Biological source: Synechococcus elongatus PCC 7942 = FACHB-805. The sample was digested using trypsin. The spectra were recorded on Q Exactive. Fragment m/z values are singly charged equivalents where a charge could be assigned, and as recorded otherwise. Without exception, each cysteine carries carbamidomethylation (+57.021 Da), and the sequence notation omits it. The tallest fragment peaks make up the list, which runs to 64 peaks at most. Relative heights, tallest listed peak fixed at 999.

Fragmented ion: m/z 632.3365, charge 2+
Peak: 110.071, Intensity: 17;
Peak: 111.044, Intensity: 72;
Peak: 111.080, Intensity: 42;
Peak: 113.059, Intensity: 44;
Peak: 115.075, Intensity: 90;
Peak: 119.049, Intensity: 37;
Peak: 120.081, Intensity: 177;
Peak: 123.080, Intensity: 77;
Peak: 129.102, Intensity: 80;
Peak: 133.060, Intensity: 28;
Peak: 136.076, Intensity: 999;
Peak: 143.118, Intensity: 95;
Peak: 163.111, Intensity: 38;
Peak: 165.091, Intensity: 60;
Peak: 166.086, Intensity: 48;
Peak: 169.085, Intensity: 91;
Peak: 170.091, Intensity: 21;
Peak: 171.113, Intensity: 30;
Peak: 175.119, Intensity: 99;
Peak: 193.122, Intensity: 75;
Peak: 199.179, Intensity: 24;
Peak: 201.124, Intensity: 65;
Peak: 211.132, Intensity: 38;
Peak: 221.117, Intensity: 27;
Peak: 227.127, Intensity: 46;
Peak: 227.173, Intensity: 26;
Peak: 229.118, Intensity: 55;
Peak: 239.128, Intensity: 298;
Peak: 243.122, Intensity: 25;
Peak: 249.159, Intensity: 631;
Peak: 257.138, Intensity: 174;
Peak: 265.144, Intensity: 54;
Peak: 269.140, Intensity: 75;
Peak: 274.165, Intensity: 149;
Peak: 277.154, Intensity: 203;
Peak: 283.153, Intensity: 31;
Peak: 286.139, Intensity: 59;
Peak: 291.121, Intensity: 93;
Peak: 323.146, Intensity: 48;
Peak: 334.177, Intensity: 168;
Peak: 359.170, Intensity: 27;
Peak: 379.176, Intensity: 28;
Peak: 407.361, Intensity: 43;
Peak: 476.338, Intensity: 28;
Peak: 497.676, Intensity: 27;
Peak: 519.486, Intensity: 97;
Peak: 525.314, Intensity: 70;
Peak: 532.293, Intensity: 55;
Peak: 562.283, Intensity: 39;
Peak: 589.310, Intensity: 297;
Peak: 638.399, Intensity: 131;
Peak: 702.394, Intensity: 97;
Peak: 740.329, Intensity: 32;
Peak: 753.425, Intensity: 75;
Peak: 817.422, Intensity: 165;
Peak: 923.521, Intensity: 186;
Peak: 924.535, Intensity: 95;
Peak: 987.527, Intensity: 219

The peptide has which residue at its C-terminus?
It is arginine (R).

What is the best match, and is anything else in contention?
1) YLGIDLGPM(ox)IR [90%]

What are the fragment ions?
{"y1 +R": 175.12, "y4 +PM(ox)I": 532.29, "y5 +G": 589.31, "y6 +L": 702.39, "y7 +D": 817.42, "y9 +GI": 987.53, "b2 +YL": 277.15, "b3 +G": 334.18, "b5 +ID": 562.28, "y5-CH4SO": 525.31, "y6-CH4SO": 638.40, "y7-CH4SO": 753.43, "a2": 249.16, "int LG-CO": 143.12, "int LG": 171.11, "int ID-CO": 201.12, "int ID": 229.12, "int GID": 286.14, "imm. Y": 136.08}

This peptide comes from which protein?
Ribose-phosphate pyrophosphokinase (prs, Q59988), residues 40 to 50; it is shared, with other genes numbering 1.

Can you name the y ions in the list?
y1, y4, y5, y6, y7 and y9.

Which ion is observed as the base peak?
At m/z 136.076: imm. Y, corresponding to the immonium ion of tyrosine.

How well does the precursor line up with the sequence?
Expected m/z 632.3419; deviation -8.6 ppm.